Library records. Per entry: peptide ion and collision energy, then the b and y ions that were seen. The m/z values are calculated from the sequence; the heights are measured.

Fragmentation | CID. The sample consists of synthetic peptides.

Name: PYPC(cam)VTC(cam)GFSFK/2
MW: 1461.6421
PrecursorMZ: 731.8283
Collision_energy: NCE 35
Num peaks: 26
261.123 4 b(2)
294.181 1 y(2)
358.176 1 b(3)
373.171 1 y(6) 2+
381.213 1 y(3)
423.694 1 y(7) 2+
473.229 3 y(8) 2+
518.207 1 b(4)
528.282 1 y(4)
553.244 1 y(9) 2+
585.303 2 y(5)
601.770 100 y(10) 2+
617.275 2 b(5)
683.302 4 y(11) 2+
718.323 1 b(6)
745.334 1 y(6)
846.381 4 y(7)
878.354 1 b(7)
935.375 1 b(8)
945.450 3 y(8)
1082.443 1 b(9)
1105.480 1 y(9)
1169.475 1 b(10)
1202.533 29 y(10)
1316.544 2 b(11)
1365.597 1 y(11)

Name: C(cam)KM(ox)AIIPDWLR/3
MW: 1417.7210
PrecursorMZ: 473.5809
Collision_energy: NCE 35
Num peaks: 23
175.119 5 y(1)
237.645 1 y(3) 2+
254.106 1 b(4) 2+
288.203 2 y(2)
289.133 1 b(2)
310.648 16 b(5) 2+
343.685 100 y(5) 2+
367.190 82 b(6) 2+
400.227 14 y(6) 2+
415.717 6 b(7) 2+
436.168 3 b(3)
474.282 1 y(3)
492.287 2 y(8) 2+
507.205 1 b(4)
566.270 1 b(9) 2+
589.309 3 y(4)
620.289 19 b(5)
622.812 1 b(10) 2+
629.852 1 y(10) 2+
686.362 79 y(5)
733.374 35 b(6)
799.446 4 y(6)
945.453 1 b(8)

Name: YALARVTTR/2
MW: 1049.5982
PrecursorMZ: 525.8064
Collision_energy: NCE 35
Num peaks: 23
175.119 71 y(1)
235.108 100 b(2)
276.167 19 y(2)
288.169 1 b(5) 2+
316.696 5 y(5) 2+
337.703 1 b(6) 2+
348.192 37 b(3)
352.214 17 y(6) 2+
377.214 38 y(3)
388.227 9 b(7) 2+
408.756 37 y(7) 2+
419.229 8 b(4)
438.751 2 b(8) 2+
444.275 25 y(8) 2+
476.283 94 y(4)
575.330 41 b(5)
632.384 7 y(5)
674.398 22 b(6)
703.421 11 y(6)
775.446 35 b(7)
816.505 10 y(7)
876.494 81 b(8)
887.542 1 y(8)